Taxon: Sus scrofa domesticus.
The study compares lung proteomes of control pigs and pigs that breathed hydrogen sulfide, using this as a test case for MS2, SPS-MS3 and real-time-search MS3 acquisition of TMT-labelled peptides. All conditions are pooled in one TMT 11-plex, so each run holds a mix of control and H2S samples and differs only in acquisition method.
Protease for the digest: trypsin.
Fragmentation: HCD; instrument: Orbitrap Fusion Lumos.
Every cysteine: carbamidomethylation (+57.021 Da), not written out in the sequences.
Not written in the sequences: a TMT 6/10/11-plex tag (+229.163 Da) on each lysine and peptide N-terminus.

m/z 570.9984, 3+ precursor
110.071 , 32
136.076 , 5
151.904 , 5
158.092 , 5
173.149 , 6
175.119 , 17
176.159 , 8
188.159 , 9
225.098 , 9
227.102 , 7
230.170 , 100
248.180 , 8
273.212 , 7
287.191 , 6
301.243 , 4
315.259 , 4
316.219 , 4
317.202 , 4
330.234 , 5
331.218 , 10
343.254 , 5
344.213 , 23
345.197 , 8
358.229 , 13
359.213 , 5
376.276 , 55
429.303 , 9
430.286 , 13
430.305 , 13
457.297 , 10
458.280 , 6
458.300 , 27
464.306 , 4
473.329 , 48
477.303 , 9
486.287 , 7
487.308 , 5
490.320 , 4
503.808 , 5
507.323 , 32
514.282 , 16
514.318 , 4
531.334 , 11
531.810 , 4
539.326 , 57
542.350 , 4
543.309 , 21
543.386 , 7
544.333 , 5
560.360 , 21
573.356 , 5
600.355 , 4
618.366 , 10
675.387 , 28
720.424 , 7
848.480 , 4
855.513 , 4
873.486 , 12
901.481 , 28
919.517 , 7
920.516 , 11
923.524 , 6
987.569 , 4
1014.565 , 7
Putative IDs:
- TVTSGPELHSPK | very strong, 99%
Calculated mass: 1709.9718 Da | Matched intensity: 45% | Backbone bonds with an ion: 10 of 11 | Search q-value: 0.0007 | Precursor neutral mass: 1709.973 Da
Interpreted peaks:
110.071 , 32 <immonium H>
136.076 , 5 <unassigned>
151.904 , 5 <unassigned>
158.092 , 5 <unassigned>
173.149 , 6 <unassigned>
175.119 , 17 <unassigned>
176.159 , 8 <unassigned>
188.159 , 9 <unassigned>
225.098 , 9 <unassigned>
227.102 , 7 <unassigned>
230.170 , 100 <whole tag>
248.180 , 8 <unassigned>
273.212 , 7 <unassigned>
287.191 , 6 <unassigned>
301.243 , 4 <unassigned>
315.259 , 4 <unassigned>
316.219 , 4 <unassigned>
317.202 , 4 <unassigned>
330.234 , 5 <unassigned>
331.218 , 10 <b1>
343.254 , 5 <unassigned>
344.213 , 23 <unassigned>
345.197 , 8 <unassigned>
358.229 , 13 <unassigned>
359.213 , 5 <unassigned>
376.276 , 55 <y1>
429.303 , 9 <unassigned>
430.286 , 13 <b2>
430.305 , 13 <unassigned>
457.297 , 10 <unassigned>
458.280 , 6 <unassigned>
458.300 , 27 <unassigned>
464.306 , 4 <unassigned>
473.329 , 48 <y2>
477.303 , 9 <unassigned>
486.287 , 7 <unassigned>
487.308 , 5 <unassigned>
490.320 , 4 <unassigned>
503.808 , 5 <unassigned>
507.323 , 32 <unassigned>
514.282 , 16 <unassigned>
514.318 , 4 <unassigned>
531.334 , 11 <b3>
531.810 , 4 <unassigned>
539.326 , 57 <unassigned>
542.350 , 4 <y3-H2O>
543.309 , 21 <unassigned>
543.386 , 7 <unassigned>
544.333 , 5 <unassigned>
560.360 , 21 <y3>
573.356 , 5 <unassigned>
600.355 , 4 <b4-H2O>
618.366 , 10 <b4>
675.387 , 28 <b5>
720.424 , 7 <unassigned>
848.480 , 4 <unassigned>
855.513 , 4 <unassigned>
873.486 , 12 <a7>
901.481 , 28 <b7>
919.517 , 7 <unassigned>
920.516 , 11 <unassigned>
923.524 , 6 <unassigned>
987.569 , 4 <unassigned>
1014.565 , 7 <b8>